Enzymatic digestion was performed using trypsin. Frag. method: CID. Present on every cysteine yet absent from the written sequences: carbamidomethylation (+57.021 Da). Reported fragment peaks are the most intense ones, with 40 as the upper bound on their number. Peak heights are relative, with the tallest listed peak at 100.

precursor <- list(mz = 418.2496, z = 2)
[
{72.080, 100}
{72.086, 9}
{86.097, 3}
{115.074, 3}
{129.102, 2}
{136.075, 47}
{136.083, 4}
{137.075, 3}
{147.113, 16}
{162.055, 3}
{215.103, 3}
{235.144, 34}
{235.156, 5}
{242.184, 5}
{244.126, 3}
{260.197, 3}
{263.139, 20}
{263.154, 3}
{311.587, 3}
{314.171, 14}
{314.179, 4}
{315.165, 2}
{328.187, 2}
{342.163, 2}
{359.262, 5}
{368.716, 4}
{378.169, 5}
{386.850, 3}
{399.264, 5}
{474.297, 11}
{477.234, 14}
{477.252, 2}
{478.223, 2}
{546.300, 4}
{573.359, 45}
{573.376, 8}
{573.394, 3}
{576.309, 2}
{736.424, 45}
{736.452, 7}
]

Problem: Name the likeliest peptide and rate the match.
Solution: VYVDVLK
Confidence: almost certain

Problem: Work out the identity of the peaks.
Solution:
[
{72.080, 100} imm(V)
{72.086, 9} ?
{86.097, 3} imm(L/I)
{115.074, 3} ?
{129.102, 2} y1-H2O
{136.075, 47} imm(Y)
{136.083, 4} ?
{137.075, 3} ?
{147.113, 16} y1
{162.055, 3} ?
{215.103, 3} internal VD
{235.144, 34} a2
{235.156, 5} ?
{242.184, 5} ?
{244.126, 3} ?
{260.197, 3} y2
{263.139, 20} b2
{263.154, 3} ?
{311.587, 3} ?
{314.171, 14} internal VDV
{314.179, 4} ?
{315.165, 2} ?
{328.187, 2} internal DVL
{342.163, 2} ?
{359.262, 5} y3
{368.716, 4} y6++
{378.169, 5} internal YVD
{386.850, 3} ?
{399.264, 5} ?
{474.297, 11} y4
{477.234, 14} b4
{477.252, 2} ?
{478.223, 2} ?
{546.300, 4} ?
{573.359, 45} y5
{573.376, 8} ?
{573.394, 3} ?
{576.309, 2} b5
{736.424, 45} y6
{736.452, 7} ?
]

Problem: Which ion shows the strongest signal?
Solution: That's imm(V) at m/z 72.080, in other words the immonium ion of valine.

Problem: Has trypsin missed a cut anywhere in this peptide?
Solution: No, none.